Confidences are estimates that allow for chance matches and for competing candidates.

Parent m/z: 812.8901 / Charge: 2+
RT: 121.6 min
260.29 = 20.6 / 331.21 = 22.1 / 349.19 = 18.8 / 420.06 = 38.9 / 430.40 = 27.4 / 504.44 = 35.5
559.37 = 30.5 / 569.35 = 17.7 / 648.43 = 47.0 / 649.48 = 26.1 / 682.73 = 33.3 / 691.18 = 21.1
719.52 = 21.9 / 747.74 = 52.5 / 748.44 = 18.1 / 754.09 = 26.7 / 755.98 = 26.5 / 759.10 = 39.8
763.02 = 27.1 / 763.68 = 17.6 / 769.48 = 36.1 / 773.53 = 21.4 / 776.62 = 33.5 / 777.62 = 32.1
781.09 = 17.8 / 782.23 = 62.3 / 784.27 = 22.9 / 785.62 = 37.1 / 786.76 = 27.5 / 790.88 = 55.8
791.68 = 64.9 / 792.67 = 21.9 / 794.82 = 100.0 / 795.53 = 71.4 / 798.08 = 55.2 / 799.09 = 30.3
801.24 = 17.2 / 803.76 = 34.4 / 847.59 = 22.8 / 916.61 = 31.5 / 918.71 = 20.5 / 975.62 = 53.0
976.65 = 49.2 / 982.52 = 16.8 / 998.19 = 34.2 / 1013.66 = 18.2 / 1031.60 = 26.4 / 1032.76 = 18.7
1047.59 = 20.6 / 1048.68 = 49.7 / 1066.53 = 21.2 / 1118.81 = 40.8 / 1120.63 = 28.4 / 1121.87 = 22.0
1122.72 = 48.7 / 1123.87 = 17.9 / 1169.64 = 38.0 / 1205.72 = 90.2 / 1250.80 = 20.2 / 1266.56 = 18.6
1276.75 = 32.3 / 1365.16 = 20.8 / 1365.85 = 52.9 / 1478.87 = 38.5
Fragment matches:
- y2 +LK, 260.29
- y4 +AV, 430.40
- y5 +E, 559.37
- y8 +EDI, 916.61
- y9 +D, 1031.60
- y10 +S, 1118.81
- y11 +S, 1205.72
- y12 +A, 1276.75
- y14²⁺ +TF, 763.02
- b3 +[+43.0058]-GTF, 349.19
- b10, 1066.53
- b12 +EA, 1266.56
- b13 +V, 1365.85
- b14 +L, 1478.87
- y9-H2O, 1013.66
- y14-H2O²⁺, 754.09
- b3-H2O, 331.21
- parent-H2O²⁺, 803.76
- y9 iso1, 1032.76
Putative peptide: [+43.0058]-GTFASSDEDIEAVLK
Estimated probability: 0.85
Other possibilities: anything else (prob. 0.15)
Precursor mass error: +1.8 ppm; Explained intensity: 28%; Backbone bonds with an ion: 11 of 14

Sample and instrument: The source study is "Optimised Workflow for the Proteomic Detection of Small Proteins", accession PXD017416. The specimen is from Bacillus subtilis subsp. subtilis str. 168. Digestion was done with trypsin. MS2 fragmentation method: CID. Fragments were measured at unit resolution, so match them within 0.5 m/z.